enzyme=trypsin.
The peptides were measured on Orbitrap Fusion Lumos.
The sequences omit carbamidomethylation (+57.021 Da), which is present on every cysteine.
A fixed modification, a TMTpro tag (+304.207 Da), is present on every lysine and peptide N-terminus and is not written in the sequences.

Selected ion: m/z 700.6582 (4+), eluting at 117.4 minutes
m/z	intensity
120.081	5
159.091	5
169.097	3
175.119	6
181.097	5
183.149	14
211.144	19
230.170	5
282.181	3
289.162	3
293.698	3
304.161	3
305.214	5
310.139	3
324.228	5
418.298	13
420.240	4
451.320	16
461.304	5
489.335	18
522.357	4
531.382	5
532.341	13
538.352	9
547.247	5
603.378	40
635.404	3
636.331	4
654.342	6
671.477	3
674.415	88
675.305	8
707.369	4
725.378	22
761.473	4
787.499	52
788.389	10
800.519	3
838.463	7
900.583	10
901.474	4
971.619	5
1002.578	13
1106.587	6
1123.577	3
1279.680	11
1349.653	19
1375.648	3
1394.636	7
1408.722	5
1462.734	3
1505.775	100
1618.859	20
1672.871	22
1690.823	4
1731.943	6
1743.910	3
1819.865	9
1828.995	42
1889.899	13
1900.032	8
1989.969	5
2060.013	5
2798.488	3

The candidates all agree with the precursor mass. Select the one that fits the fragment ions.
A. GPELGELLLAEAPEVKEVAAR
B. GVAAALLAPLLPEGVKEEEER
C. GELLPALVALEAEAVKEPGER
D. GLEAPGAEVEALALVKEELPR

Option B, GVAAALLAPLLPEGVKEEEER. Ion matches (b and y): 1 for A, 16 for B, 3 for C and 1 for D.

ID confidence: 0.99
Assignments: 169.097 is internal-AP, 175.119 is y1, 183.149 is internal-PL-CO, 211.144 is internal-PL, 282.181 is internal-LAP, 304.161 is y2, 305.214 is whole tag, 324.228 is internal-PLL, 461.304 is b2, 532.341 is b3, 603.378 is b4, 674.415 is b5, 787.499 is b6, 900.583 is b7, 971.619 is b8, 1279.680 is y8, 1408.722 is y9, 1505.775 is y10, 1618.859 is y11, 1731.943 is y12, 1828.995 is y13, 1900.032 is y14
Likely also present: DFSALESQLQDTQELLQEENR/4 at m/z 700.10, with 289.162 is y2, 547.247 is y4, 654.342 is b3, 675.305 is y5, 725.378 is b4, 788.389 is y6, 838.463 is b5, 901.474 is y7